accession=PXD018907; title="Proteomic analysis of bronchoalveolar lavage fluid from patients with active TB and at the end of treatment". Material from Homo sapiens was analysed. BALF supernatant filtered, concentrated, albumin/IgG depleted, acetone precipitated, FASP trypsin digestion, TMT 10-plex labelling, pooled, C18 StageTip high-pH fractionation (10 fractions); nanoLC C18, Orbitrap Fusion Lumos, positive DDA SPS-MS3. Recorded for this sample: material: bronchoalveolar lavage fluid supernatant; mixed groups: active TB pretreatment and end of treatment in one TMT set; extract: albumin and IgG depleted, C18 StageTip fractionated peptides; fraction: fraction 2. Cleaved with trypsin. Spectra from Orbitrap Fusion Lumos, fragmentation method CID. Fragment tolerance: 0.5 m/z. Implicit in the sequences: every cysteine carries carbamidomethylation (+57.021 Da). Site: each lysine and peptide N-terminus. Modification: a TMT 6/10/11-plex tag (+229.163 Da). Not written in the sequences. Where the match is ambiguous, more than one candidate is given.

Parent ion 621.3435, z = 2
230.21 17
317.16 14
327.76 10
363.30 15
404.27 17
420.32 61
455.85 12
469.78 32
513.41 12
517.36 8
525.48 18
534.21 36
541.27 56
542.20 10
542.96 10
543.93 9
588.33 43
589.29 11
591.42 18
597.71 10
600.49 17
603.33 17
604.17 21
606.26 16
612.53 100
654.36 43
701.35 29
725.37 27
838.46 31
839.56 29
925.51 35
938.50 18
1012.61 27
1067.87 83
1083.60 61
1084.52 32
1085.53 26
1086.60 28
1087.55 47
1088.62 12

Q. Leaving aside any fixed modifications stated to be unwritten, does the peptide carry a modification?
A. No, none to report.

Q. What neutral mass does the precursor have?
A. 1240.672 Da, found by subtracting 1.00728 from the m/z and multiplying the difference by 2.

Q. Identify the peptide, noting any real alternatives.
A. SSHIANVER
Confidence in the match: confident, 99%

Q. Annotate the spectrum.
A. b1 at 317.16, b4++ at 327.76, b5++ at 363.30, b2 at 404.27, b7++ at 469.78, a3 at 513.41, y4 at 517.36, b8++ at 534.21, b3 at 541.27, b3 isotope at 542.20, y5 at 588.33, y5 isotope at 589.29, p-H2O++ at 612.53, b4 at 654.36, y6 at 701.35, b5 at 725.37, y7 at 838.46, y8 at 925.51, b7 at 938.50

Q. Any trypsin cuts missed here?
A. None were missed.

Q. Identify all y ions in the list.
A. y4, y5, y6, y7 and y8.

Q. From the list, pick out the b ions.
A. b1, b2, b3, b4, b5, b7 and b8.